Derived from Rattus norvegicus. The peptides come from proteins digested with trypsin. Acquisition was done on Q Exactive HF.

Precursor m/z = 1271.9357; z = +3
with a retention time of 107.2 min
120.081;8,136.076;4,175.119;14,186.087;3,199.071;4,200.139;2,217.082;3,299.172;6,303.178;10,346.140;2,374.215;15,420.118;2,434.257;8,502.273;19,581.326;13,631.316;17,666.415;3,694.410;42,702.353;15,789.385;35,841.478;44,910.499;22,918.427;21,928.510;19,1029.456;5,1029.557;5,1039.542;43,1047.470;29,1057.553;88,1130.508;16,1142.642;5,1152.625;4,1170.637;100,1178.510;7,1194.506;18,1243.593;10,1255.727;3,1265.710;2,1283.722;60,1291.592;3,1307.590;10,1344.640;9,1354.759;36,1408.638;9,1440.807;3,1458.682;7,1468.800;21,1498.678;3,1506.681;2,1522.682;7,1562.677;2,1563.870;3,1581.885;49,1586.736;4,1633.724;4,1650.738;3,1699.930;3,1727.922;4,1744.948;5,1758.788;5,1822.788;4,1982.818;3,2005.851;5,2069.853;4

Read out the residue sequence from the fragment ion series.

Taking the precursor at m/z 1271.9357 with its charge of 3+, we get a neutral mass of 3812.785 Da.

y series read C-terminus first; origin at water plus a proton (19.018):
y1 175.119: +156.101 = R
y2 303.178: +128.059 = Q
y3 374.215: +71.037 = A
y4 502.273: +128.058 = Q
y5 631.316: +129.043 = E
y6 702.353: +71.037 = A
y7 789.385: +87.032 = S
y8 918.427: +129.042 = E
y9 1047.470: +129.043 = E
y10 1194.506: +147.036 = M(+15.99)
y11 1307.590: +113.084 = L/I
y12 1408.638: +101.048 = T
y13 1522.682: +114.044 = N
y14 1650.738: +128.056 = Q
y16 1822.788: +172.050 = tentatively D + G, order unknown
y17 1982.818: +160.030 = C(+57.02)
y18 2069.853: +87.035 = S
Taking the last y ion from MH+ leaves 1743.94 = a gap (residues unknown)

Reading from the N-terminal end, the b series starts at a proton (1.007):
b1 434.257: +433.250 = E with the terminal +304.21
b2 581.326: +147.069 = F
b3 694.410: +113.084 = L/I
b4 841.478: +147.068 = F
b5 928.510: +87.032 = S
b6 1057.553: +129.043 = E
b7 1170.637: +113.084 = L/I
b8 1283.722: +113.085 = L/I
b9 1354.759: +71.037 = A
b10 1468.800: +114.041 = N
b11 1581.885: +113.085 = L/I
b12 1744.948: +163.063 = Y

That gives [+304.2071]-EFLFSELLANLYSC[+57.0215]{172.050}QNTLM[+15.9949]EESAEQAQR; these steps do not settle the rest. Each L may be isoleucine.

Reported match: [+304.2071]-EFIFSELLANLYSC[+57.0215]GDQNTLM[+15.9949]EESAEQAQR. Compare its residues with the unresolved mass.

- GD: calculated 172.048, observed 172.050
Whole peptide: calculated 3812.783 Da, measured 3812.785.

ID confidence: firm
Identified fragments:
- 120.081: Imm-F
- 136.076: Imm-Y
- 175.119: y1
- 186.087: internal AN
- 199.071: internal SE-H2O
- 217.082: internal SE
- 299.172: internal LAN
- 303.178: y2
- 374.215: y3
- 420.118: internal SC[+57.0215]GD
- 434.257: b1
- 502.273: y4
- 581.326: b2
- 631.316: y5
- 666.415: a3
- 694.410: b3
- 702.353: y6
- 789.385: y7
- 841.478: b4
- 910.499: b5-H2O
- 918.427: y8
- 928.510: b5
- 1029.456: y9-H2O
- 1029.557: a6
- 1039.542: b6-H2O
- 1047.470: y9
- 1057.553: b6
- 1130.508: y10-CH4SO
- 1142.642: a7
- 1152.625: b7-H2O
- 1170.637: b7
- 1194.506: y10
- 1243.593: y11-CH4SO
- 1255.727: a8
- 1265.710: b8-H2O
- 1283.722: b8
- 1307.590: y11
- 1344.640: y12-CH4SO
- 1354.759: b9
- 1408.638: y12
- 1440.807: a10
- 1458.682: y13-CH4SO
- 1468.800: b10
- 1522.682: y13
- 1563.870: b11-H2O
- 1581.885: b11
- 1586.736: y14-CH4SO
- 1633.724: y14-NH3
- 1650.738: y14
- 1727.922: b12-NH3
- 1744.948: b12
- 1758.788: y16-CH4SO
- 1822.788: y16
- 1982.818: y17
- 2005.851: y18-CH4SO
- 2069.853: y18